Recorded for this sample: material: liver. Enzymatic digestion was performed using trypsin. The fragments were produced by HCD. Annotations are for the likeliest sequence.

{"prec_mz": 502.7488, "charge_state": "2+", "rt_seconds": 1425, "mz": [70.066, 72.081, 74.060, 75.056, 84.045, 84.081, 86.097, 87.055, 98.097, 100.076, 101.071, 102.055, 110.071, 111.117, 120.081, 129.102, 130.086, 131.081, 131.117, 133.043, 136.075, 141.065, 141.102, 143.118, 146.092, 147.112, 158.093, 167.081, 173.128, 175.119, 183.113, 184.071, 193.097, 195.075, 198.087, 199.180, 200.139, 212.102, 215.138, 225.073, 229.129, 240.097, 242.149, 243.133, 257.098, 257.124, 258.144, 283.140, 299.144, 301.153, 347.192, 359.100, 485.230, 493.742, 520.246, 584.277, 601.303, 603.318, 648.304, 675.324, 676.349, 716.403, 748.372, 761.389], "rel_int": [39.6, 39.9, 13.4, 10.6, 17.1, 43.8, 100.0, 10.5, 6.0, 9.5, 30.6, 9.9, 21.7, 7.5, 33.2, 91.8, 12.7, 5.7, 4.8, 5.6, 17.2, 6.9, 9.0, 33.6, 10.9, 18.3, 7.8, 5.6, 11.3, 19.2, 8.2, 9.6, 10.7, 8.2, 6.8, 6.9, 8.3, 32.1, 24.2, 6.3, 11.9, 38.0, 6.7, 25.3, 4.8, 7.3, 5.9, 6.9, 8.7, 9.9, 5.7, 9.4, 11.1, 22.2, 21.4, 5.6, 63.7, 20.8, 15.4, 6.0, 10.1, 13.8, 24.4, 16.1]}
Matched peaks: [(175.12, "y1"), (601.30, "y5"), (301.15, "y5++"), (748.37, "y6"), (257.12, "b2"), (584.28, "y5-NH3"), (240.10, "b2-NH3"), (158.09, "a1"), (229.13, "a2"), (493.74, "parent-H2O++"), (70.07, "Imm-P"), (74.06, "Imm-T"), (84.05, "Imm-Q-NH3"), (87.06, "Imm-N"), (101.07, "Imm-Q"), (120.08, "Imm-F")]
Peptide call: [+57.0215]-QAFPNTNR - 30%
Observed mass: 1003.483 Da